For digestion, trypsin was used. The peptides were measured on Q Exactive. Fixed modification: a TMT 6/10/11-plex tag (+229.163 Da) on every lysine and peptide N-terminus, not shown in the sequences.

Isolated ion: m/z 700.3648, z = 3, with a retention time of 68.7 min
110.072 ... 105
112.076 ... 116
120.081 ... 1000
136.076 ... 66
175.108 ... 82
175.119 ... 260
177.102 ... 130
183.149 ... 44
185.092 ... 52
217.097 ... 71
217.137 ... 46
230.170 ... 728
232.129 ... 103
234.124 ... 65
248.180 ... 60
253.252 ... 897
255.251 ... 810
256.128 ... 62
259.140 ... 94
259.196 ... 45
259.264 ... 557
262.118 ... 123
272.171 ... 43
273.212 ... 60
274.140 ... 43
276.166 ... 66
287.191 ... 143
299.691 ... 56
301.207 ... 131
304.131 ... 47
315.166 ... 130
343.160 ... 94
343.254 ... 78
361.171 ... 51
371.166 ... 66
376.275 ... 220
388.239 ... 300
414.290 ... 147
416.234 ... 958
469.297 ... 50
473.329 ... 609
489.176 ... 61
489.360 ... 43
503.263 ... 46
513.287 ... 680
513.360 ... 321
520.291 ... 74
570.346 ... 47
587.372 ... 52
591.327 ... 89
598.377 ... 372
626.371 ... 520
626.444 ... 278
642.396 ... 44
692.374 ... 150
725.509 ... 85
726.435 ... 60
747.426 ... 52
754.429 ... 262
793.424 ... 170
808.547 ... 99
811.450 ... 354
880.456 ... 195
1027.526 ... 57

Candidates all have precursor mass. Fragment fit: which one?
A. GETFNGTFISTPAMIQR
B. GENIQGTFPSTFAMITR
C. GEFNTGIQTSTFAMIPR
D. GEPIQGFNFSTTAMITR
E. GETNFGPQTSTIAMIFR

Candidate D, GEPIQGFNFSTTAMITR.

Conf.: 0.99
Annotated peaks: 120.081: Imm-F, 175.119: y1+, 230.170: tag ion, 234.124: internal FN-CO, 256.128: internal TTA-H2O, 259.140: y2-NH3+, 259.196: a1+, 262.118: internal FN, 274.140: internal TTA, 276.166: y2+, 287.191: b1+, 304.131: internal TAM, 361.171: internal STTA, 388.239: a2+, 416.234: b2+, 503.263: y4-NH3+, 513.287: b3+, 520.291: y4+, 591.327: y5+, 598.377: a4+, 626.371: b4+, 692.374: y6+, 726.435: a5+, 754.429: b5+, 793.424: y7+, 811.450: b6+, 880.456: y8+, 1027.526: y9+